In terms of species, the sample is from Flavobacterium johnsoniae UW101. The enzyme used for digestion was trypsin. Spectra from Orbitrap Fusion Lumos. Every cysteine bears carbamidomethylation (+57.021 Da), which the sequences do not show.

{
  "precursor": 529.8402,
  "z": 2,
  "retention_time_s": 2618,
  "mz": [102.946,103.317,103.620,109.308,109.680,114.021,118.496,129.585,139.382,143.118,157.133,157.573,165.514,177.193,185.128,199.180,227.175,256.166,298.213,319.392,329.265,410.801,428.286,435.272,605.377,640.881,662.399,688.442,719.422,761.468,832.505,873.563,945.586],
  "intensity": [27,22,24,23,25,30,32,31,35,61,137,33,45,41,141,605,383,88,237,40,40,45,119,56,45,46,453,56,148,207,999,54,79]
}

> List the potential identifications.
1. IIAVGGIFRI	almost certain

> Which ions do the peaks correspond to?
  157.133 int IA-28
  185.128 int IA
  199.180 a2
  227.175 b2
  298.213 b3
  435.272 y3
  605.377 y5
  662.399 y6
  761.468 y7
  832.505 y8
  945.586 y9

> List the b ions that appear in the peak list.
b2 and b3.

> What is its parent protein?
Outermembrane protein (Fjoh_3514, A5FE38), residues 292 to 301.